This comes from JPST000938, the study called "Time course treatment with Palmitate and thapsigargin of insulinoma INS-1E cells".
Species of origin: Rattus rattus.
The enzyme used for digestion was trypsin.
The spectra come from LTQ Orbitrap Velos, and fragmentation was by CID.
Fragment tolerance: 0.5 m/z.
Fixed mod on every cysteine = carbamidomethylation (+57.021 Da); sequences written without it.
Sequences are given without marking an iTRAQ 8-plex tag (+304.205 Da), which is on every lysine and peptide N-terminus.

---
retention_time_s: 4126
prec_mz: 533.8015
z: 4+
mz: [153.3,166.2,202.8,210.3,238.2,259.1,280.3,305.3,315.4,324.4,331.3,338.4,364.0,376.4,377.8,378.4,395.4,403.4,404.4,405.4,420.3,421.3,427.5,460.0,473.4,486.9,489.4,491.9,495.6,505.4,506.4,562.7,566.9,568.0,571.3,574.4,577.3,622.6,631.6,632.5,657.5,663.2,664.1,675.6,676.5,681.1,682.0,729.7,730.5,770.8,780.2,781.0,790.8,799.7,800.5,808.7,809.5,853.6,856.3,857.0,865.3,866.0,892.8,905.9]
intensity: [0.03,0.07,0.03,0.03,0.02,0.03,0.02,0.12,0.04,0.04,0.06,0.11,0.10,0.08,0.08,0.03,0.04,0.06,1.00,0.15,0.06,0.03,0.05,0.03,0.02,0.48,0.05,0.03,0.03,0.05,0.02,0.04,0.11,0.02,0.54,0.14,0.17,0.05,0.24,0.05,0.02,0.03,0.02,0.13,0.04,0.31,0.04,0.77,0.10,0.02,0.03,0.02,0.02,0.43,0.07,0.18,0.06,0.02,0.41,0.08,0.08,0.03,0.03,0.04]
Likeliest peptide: VLGTPVETIELTEDRR
Estimated confidence: 0.99
Elemental formula: C85[13C]7H158N25[15N]O31
Calculated monoisotopic mass: 2131.1792 Da
Error: -1.1 ppm
Share of listed intensity explained: 60%
Bond coverage: 8 of 15
Precursor neutral mass: 2131.177 Da
Peak annotations: {"y2": 331.3, "a1": 376.4, "b1": 404.4, "b1+i": 405.4, "y12^3": 486.9, "a2": 489.4, "y9^2": 566.9, "b3": 574.4, "y15^3": 577.3, "y10^2": 631.6, "b4-18": 657.5, "b4": 675.6, "y11^2": 681.1, "y12^2": 729.7, "y14-18^2": 799.7, "y14^2": 808.7, "b6-18": 853.6, "y15^2": 865.3}